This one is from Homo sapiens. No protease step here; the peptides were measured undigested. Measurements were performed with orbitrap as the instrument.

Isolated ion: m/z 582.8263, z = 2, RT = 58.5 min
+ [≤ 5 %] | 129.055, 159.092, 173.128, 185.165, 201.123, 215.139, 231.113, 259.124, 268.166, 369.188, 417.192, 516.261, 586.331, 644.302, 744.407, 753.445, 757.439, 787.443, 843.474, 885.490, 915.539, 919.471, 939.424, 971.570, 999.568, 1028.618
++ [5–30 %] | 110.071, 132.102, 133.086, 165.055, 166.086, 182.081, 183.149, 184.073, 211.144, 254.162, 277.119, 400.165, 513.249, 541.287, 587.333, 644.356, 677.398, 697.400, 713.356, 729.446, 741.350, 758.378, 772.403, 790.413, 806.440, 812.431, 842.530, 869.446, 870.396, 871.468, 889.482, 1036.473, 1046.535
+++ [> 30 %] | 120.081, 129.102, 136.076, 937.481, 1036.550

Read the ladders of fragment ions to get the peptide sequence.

Since the precursor at m/z 582.8263 has charge 2+, its neutral mass is 1163.638 Da.

y series read C-terminus first; origin at water plus a proton (19.018):
y1 166.086: +147.068 = F
y? 677.398: +511.312 = a gap that this step does not resolve
y? 806.440: +129.042 = E
y? 937.481: +131.041 = M
y? 1036.550: +99.069 = V
What remains between the final y ion and the whole peptide (MH+)? 128.10 = K

b ladder, starting at 1.007 for a proton, read from the N-terminus:
b? 644.356: +643.349 = a gap that this step does not resolve
b? 757.439: +113.083 = L/I
b? 999.568: +242.129 = a gap that fits E + L/I, or K + N (order open)
Step from the final b ion to the whole peptide (MH+ - H2O): 147.07 = F

b 644.356 plus y 677.398 differs from the neutral mass plus two protons by 156.10 = R

The steps fix KVMERL[gap 242.129]F, where a mass stands for residues that they leave open. Read L as L or I.

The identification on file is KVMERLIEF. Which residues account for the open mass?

242.129 Da is IE, whose residues add up to 242.127.
Calculated mass 1163.637 Da; observed 1163.638 Da.

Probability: 99%
Matched peaks: 937.481 -> y7, 1036.550 -> y8, 120.081 -> imm. F, 806.440 -> y6, 166.086 -> y1, 729.446 -> a6, 644.356 -> b5, 277.119 -> y2-H2O, 677.398 -> y5, 211.144 -> b2-NH3, 757.439 -> b6, 999.568 -> b8, 516.261 -> internal-VMER, 417.192 -> internal-MER, 971.570 -> a8, 919.471 -> y7-H2O